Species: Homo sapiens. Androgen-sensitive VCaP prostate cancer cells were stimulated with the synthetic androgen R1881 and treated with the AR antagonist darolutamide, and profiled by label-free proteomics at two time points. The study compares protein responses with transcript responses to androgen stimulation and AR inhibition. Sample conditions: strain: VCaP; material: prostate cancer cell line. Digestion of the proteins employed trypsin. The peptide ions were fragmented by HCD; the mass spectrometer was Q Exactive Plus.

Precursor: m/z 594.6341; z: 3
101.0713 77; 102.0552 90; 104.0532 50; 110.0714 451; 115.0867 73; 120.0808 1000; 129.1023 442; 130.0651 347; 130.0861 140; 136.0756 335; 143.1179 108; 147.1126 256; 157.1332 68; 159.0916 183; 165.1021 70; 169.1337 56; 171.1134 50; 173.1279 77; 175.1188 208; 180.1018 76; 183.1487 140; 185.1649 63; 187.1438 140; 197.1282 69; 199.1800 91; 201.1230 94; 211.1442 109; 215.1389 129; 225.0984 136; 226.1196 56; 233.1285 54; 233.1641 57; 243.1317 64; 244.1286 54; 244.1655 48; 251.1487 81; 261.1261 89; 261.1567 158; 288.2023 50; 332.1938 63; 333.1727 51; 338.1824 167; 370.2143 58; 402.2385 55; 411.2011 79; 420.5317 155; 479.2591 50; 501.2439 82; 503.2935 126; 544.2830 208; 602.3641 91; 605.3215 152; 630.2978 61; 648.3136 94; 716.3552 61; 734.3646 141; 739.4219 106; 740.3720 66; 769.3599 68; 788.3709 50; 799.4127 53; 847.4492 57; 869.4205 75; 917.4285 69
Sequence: SHLYFWTLEGSSLNK
Est. probability: 99%
Other possibilities: none close
Modifications: none; Elemental formula: C83H120N20O24; Monoisotopic mass: 1780.8784 Da; Explained intensity: 59%; Backbone bonds with an ion: 9 of 14; Residues the ladder does not order: S1-H2, W6-T7, G10-L13
Ions assigned:
147.11  y1
261.16  y2
605.32  y6
734.36  y7
847.45  y8
225.10  b2
338.18  b3
501.24  b4
648.31  b5
129.10  y1-H2O
130.09  y1-NH3
244.13  y2-NH3
716.36  y7-H2O
630.30  b5-H2O
917.43  b7-H2O
173.13  internal SL-CO
187.14  internal TL-CO
197.13  internal TL-H2O
201.12  internal SL
215.14  internal TL
243.13  internal LE
251.15  internal HL
102.06  immonium E
110.07  immonium H
120.08  immonium F
136.08  immonium Y
159.09  immonium W